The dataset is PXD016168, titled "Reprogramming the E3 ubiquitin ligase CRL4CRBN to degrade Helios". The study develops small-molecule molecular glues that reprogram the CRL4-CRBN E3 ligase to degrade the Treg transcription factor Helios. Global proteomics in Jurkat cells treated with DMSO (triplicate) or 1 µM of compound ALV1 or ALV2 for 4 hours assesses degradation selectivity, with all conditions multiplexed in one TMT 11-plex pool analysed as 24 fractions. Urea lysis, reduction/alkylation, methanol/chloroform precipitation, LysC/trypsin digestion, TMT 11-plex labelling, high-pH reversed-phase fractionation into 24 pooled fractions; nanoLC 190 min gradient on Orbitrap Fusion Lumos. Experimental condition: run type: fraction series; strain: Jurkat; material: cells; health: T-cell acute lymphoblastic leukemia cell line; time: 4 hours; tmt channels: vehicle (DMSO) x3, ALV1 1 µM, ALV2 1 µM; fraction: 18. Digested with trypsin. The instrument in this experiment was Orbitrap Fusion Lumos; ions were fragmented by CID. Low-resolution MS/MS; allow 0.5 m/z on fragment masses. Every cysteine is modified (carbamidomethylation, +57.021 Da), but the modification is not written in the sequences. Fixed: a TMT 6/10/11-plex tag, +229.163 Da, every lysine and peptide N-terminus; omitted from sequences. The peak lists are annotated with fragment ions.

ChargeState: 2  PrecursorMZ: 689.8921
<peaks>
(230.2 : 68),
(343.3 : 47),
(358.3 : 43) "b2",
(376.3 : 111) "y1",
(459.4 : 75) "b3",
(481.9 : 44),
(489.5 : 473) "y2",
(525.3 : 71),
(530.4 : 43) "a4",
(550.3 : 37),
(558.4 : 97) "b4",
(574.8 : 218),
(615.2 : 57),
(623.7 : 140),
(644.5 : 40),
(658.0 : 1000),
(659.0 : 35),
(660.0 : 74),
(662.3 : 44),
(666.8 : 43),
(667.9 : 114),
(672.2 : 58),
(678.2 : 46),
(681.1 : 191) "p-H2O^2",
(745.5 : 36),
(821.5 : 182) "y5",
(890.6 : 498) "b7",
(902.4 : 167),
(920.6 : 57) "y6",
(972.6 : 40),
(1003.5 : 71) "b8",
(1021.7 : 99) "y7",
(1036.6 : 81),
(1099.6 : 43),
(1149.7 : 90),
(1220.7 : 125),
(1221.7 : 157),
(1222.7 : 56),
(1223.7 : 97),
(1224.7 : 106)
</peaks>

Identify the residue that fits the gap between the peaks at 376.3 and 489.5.
Here the gap is 113.2, a match for leucine or isoleucine (L/I) with its residue mass of 113.1.

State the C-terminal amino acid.
Lysine, symbol K.

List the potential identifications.
GATVGCDLK
How sure: firm, 99%

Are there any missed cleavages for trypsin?
Zero.

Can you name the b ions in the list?
b2, b3, b4, b7 and b8.

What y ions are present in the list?
y1, y2, y5, y6 and y7.